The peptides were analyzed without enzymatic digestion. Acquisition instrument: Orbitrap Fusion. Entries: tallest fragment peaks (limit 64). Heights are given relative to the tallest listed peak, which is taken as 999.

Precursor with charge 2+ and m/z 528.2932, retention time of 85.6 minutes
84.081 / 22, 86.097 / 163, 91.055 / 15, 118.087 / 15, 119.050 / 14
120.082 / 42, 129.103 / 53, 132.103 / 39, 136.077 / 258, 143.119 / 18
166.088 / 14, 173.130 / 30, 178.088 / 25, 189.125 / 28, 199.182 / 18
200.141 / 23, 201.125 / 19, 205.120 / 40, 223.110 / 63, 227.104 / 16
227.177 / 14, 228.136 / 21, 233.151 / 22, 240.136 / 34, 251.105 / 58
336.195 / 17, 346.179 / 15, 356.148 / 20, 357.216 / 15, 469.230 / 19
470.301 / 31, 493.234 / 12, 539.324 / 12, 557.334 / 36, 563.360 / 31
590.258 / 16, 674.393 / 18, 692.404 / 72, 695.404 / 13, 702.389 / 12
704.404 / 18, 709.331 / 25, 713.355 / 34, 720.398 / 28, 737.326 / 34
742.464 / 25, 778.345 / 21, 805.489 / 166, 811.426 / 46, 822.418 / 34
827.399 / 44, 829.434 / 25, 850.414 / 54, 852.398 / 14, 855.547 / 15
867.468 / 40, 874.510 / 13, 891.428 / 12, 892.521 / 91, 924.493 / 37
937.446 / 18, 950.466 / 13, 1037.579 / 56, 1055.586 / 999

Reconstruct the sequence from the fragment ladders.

Precursor neutral mass is 1054.572 Da (m/z 528.2932, charge state 2+).

From the C-terminus, the y series, with water plus one proton (19.018) as its origin:
y1 132.103: +113.085 = L/I
y2 189.125: +57.022 = G
y3 336.195: +147.070 = F
y5 563.360: +227.165 = a gap that could be K + V
y6 692.404: +129.044 = E
y7 805.489: +113.085 = L/I
y8 892.521: +87.032 = S
Final y -> MH+: 163.06 = Y

b-ion ladder, read starting at the N-terminus, from a single proton (1.007):
b2 251.105: +250.098 = a gap that could be S + Y
b4 493.234: +242.129 = a gap that could be E + L/I, or K + N
b6 720.398: +227.164 = a gap that could be K + V
b7 867.468: +147.070 = F
b8 924.493: +57.025 = G
Last b -> MH+ - H2O (whole peptide): 113.08 = L/I

What the steps support is YSLE[227.164]FGL; they leave the rest open. L is written for L/I.

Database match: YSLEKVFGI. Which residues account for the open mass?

Gap 227.164 -> KV (227.163)
Calculated mass 1054.570 Da; observed 1054.572 Da.

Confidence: 0.99
Identified fragments: {"precursor": 1055.586, "Imm-Y": 136.077, "y7": 805.489, "Imm-L/I": 86.097, "y8": 892.521, "y6": 692.404, "a2": 223.110, "b2": 251.105, "Imm-F": 120.082, "b7": 867.468, "y1": 132.103, "b8": 924.493, "y5": 563.360, "LEKV internal": 470.301, "b6": 720.398, "y2": 189.125, "Imm-K-NH3": 84.081, "y6-H2O": 674.393, "y3": 336.195, "b3-H2O": 346.179, "EKV internal": 357.216, "y8-H2O": 874.510, "b6-H2O": 702.389, "b4": 493.234}